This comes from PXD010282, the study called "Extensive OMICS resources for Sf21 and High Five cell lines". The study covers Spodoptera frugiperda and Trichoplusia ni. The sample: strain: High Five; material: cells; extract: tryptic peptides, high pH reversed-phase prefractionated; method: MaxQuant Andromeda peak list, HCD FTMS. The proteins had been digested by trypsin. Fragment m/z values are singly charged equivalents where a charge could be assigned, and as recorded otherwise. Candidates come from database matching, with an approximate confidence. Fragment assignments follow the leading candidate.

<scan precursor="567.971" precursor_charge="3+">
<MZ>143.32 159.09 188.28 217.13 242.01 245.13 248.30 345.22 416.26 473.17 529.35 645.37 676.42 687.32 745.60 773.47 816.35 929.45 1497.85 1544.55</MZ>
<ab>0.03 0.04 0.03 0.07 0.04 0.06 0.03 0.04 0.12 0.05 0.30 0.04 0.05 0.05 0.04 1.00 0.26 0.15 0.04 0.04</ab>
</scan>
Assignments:
217.13: internal PF-CO
245.13: internal PF
345.22: y3
416.26: y4
473.17: internal PMDE
529.35: y5
676.42: y6
687.32: b6
773.47: y7
816.35: b7
929.45: b8
Potential peptides:
#1 KNTPMDEIPFLAVAR, high
Mods: none | Molecular formula: C76H124N20O22S | Backbone bonds with an ion: 7 of 14 | Precursor neutral mass: 1700.891 Da